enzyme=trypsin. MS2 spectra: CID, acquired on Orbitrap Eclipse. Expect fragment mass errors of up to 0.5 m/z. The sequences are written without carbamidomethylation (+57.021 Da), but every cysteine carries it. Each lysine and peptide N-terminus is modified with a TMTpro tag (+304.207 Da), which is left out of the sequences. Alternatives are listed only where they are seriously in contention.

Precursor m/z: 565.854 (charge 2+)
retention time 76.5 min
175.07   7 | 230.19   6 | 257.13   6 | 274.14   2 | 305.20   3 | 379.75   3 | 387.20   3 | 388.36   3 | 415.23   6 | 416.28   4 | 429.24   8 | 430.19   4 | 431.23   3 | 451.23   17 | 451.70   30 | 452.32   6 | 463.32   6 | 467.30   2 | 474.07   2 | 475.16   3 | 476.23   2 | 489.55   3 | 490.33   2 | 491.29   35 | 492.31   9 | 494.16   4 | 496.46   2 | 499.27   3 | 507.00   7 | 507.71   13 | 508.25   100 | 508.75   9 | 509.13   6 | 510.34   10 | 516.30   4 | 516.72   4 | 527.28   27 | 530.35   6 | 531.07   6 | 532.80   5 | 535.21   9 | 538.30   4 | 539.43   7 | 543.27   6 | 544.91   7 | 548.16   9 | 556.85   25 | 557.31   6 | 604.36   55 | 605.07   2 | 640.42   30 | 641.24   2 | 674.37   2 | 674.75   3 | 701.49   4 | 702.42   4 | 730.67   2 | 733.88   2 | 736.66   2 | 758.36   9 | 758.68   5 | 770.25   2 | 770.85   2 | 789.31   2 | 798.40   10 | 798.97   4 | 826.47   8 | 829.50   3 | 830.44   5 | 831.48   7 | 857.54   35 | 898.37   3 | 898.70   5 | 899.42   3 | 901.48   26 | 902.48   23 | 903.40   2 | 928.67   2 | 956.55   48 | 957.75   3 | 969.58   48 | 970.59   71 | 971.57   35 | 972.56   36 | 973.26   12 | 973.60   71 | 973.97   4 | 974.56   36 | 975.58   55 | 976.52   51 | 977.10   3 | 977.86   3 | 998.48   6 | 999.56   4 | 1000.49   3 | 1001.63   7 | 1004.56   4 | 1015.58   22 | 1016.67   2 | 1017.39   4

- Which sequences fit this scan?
  WLPGVVR, probability 99%

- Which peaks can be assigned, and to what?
  y1+	175.07
y2+	274.14
y5+	527.28
y6+	640.42
b1+	491.29
b2+	604.36
b3+	701.49
b4+	758.36
b5+	857.54
b6+	956.55
y2-NH3+	257.13
y5-NH3+	510.34
a1+	463.32
parent-H2O++	556.85
b1+ M+1	492.31
y6+ M+1	641.24
b6+ M+1	957.75

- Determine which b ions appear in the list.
  b1, b2, b3, b4, b5 and b6.

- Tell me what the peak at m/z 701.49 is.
  That's b3+ at m/z 701.49, in other words the first 3 residues (WLP), charge 1+.

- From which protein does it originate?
  D-alanyl-D-alanine carboxypeptidase (KY5_1375c, A0A291Q4E9), residues 121 to 127; number of other genes with the same peptide: 1.